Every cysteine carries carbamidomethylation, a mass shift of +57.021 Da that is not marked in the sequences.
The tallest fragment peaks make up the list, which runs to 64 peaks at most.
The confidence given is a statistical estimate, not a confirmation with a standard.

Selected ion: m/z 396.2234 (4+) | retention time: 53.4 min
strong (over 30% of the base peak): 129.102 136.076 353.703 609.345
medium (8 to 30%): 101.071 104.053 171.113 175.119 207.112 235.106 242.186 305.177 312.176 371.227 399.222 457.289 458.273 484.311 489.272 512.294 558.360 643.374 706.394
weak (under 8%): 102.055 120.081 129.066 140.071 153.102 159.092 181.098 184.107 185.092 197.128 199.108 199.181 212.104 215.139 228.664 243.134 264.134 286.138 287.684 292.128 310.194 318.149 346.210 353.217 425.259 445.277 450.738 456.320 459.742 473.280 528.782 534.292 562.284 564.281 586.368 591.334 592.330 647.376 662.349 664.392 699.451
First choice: LKEIYQTPPSLHR
Confidence in the match: confident, 99%
Other possibilities: -
Mods: none
Chemical formula: C72H116N20O20
Theoretical neutral mass: 1580.8675 Da
Matched intensity: 63%
Residues whose order the peaks leave open: L1-K2, Q6-T7
Ion assignments: 101.071 immonium Q, 102.055 immonium E, 136.076 immonium Y, 171.113 TP-CO internal, 175.119 y(1), 181.098 TP-H2O internal, 185.092 PS internal, 199.108 TP internal, 215.139 EI-CO internal, 242.186 b(2), 243.134 EI internal, 264.134 YQ-CO internal, 292.128 YQ internal, 305.177 y(5)(2+), 312.176 y(2), 353.217 b(3)-H2O, 353.703 y(6)(2+), 371.227 b(3), 425.259 y(3), 456.320 a(4), 459.742 y(8)-NH3(2+), 484.311 b(4), 512.294 y(4), 534.292 KEIY internal, 591.334 y(5)-H2O, 609.345 y(5), 647.376 b(5), 706.394 y(6)

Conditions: Digestion of the proteins employed trypsin. Acquisition: HCD on Orbitrap Exploris 480.